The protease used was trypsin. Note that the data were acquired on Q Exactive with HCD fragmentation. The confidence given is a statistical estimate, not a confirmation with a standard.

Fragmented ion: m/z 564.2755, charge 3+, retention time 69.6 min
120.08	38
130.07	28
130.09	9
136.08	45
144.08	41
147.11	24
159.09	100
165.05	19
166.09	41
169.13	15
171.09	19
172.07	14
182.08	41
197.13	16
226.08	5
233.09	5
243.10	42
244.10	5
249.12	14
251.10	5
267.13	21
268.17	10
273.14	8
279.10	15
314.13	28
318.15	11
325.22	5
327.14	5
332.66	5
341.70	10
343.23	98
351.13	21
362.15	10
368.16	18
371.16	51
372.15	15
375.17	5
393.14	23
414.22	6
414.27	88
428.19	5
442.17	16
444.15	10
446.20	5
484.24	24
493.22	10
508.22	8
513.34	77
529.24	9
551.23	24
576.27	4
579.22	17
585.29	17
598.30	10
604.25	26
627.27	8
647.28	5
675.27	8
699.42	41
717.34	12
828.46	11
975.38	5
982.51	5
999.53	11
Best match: YDNWIGNEWVAPVK (0.90)
Formula: C80H111N19O22
Monoisotopic mass: 1689.8151 Da
Error: -6.2 ppm
Bond coverage: 10 of 13
Measured neutral mass: 1689.805 Da
Residues the ladder does not order: Y1-D2, G6-N7, P12-V13
Peak assignments:
* 130.09 = y1-NH3
* 136.08 = Imm-Y
* 147.11 = y1
* 159.09 = Imm-W
* 169.13 = internal PV-CO
* 172.07 = internal GN
* 197.13 = internal PV
* 251.10 = a2
* 268.17 = internal VAP
* 279.10 = b2
* 325.22 = y3-H2O
* 341.70 = y6-NH3++
* 343.23 = y3
* 393.14 = b3
* 414.22 = internal NWI
* 414.27 = y4
* 513.34 = y5
* 551.23 = a4
* 579.22 = b4
* 675.27 = b5-NH3
* 699.42 = y6
* 828.46 = y7
* 975.38 = b8-NH3
* 982.51 = y9-NH3
* 999.53 = y9